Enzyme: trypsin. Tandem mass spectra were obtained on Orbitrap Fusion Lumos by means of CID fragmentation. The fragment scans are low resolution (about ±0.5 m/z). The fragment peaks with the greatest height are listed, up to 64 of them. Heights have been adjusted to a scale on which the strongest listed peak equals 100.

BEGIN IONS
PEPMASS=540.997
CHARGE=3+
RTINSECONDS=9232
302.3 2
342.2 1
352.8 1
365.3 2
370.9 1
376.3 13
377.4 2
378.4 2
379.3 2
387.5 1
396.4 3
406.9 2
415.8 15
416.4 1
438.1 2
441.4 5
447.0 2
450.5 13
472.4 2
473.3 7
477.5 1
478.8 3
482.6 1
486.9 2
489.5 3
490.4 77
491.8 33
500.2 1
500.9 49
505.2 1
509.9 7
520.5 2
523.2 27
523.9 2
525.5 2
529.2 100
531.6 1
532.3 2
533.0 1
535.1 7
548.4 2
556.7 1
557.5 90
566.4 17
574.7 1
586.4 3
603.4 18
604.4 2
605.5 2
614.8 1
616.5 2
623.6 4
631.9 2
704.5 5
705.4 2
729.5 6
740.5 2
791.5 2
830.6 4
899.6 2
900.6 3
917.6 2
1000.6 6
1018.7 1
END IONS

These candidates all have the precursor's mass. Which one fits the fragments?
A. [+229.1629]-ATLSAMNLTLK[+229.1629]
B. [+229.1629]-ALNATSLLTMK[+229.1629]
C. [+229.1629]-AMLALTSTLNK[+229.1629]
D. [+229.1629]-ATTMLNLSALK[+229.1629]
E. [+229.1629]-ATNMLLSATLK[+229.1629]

Candidate C. b and y ion matches: 3 for A, 3 for B, 14 for C, 3 for D and 2 for E.

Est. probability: 99%
Fragment ions: 376.3 [y(1)], 377.4 [y(1)+i], 396.4 [y(5)(2+)], 415.8 [b(6)(2+)], 447.0 [y(6)(2+)], 450.5 [b(7)-H2O(2+)], 473.3 [y(2)-NH3], 490.4 [y(2)], 500.9 [b(8)-H2O(2+)], 509.9 [b(8)(2+)], 557.5 [b(9)-H2O(2+)], 566.4 [b(9)(2+)], 603.4 [y(3)], 604.4 [y(3)+i], 616.5 [b(4)], 623.6 [b(10)(2+)], 704.5 [y(4)], 705.4 [y(4)+i], 729.5 [b(5)], 830.6 [b(6)], 917.6 [b(7)], 1000.6 [b(8)-H2O]